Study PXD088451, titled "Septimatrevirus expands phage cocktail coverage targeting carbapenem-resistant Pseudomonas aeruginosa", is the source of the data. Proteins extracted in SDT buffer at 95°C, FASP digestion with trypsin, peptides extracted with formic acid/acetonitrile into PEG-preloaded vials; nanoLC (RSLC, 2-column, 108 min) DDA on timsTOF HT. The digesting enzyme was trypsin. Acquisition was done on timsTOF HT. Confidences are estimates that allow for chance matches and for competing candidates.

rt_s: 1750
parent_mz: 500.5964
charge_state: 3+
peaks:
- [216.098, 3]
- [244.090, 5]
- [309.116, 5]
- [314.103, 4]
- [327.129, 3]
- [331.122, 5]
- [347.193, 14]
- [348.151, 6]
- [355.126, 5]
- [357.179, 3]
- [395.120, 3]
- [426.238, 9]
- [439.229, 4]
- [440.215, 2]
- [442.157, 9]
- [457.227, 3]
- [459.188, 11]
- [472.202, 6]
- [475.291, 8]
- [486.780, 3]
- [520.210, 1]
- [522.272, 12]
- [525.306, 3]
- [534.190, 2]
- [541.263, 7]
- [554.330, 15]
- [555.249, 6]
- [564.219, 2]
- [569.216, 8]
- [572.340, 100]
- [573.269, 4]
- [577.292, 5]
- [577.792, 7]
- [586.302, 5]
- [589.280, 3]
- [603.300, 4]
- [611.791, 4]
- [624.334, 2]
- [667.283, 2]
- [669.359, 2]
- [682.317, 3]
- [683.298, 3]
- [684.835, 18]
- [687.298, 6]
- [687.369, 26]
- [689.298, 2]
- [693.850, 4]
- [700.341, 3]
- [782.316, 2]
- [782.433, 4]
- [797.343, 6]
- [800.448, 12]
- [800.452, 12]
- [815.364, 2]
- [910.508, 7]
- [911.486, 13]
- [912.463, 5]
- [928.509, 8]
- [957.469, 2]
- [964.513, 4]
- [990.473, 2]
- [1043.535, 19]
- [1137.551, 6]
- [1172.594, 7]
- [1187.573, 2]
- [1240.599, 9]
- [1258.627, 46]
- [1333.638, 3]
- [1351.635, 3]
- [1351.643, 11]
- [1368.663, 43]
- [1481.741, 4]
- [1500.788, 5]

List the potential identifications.
IQSQDQIDPKAEK, confident

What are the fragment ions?
- y3, 347.193
- y4, 475.291
- y5, 572.340
- y6, 687.369
- y7, 800.452
- y8, 928.509
- y9, 1043.535
- y9^2, 522.272
- y10^2, 586.302
- y11, 1258.627
- y12^2, 693.850
- b10^2, 577.292
- y5-H2O, 554.330
- y6-H2O, 669.359
- y7-H2O, 782.433
- y8-H2O, 910.508
- y8-NH3, 911.486
- y10-NH3^2, 577.792
- y12-H2O^2, 684.835
- b4-H2O, 439.229
- b4-NH3, 440.215
- b6-H2O, 682.317
- b6-NH3, 683.298
- internal QS, 216.098
- internal SQD, 331.122
- internal DQI, 357.179
- internal PKAE, 426.238
- internal DQID, 472.202

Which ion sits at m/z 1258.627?
m/z 1258.627 corresponds to y11, i.e. the last 11 residues (SQDQIDPKAEK), charge 1+.

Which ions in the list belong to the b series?
b10.